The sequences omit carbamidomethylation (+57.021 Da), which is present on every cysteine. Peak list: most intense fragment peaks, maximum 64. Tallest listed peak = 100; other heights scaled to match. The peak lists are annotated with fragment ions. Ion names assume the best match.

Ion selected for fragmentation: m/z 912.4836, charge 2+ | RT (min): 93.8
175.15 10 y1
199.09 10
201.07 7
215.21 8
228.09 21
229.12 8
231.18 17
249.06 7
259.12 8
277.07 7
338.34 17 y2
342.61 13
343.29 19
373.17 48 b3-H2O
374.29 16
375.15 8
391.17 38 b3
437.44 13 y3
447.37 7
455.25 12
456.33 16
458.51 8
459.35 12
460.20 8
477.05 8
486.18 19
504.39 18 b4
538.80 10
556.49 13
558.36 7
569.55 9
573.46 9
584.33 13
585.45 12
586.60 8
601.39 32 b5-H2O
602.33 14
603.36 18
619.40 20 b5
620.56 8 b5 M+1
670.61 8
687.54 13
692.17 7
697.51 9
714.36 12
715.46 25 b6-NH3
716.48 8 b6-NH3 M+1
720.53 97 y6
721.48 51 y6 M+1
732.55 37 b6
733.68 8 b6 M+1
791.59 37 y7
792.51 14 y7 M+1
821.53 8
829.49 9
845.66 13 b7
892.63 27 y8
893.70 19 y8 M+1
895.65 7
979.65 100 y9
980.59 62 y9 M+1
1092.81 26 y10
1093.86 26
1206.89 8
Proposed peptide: EFNLDLISTAPSVVYR (confidence 0.99)
Modifications: none
Precursor error: +3.4 ppm
Matched intensity: 61%
Cleavages seen: 11 of 15
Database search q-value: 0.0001
Protein match: Elongation factor 4 (lepA, B7KR78)
Position in protein: 363-378
Species: Methylorubrum extorquens
Precursor neutral mass: 1822.953 Da

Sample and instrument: The sample comes from Methylorubrum extorquens PA1. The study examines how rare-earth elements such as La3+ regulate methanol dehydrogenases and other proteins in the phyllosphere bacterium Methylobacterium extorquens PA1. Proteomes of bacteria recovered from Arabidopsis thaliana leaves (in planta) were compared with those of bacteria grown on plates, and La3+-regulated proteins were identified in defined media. The sample: strain: PA1; material: bacterial cells. Proteolytic enzyme: trypsin. Fragment spectra were generated by HCD and measured on Orbitrap Fusion. Expect fragment mass errors of up to 0.5 m/z.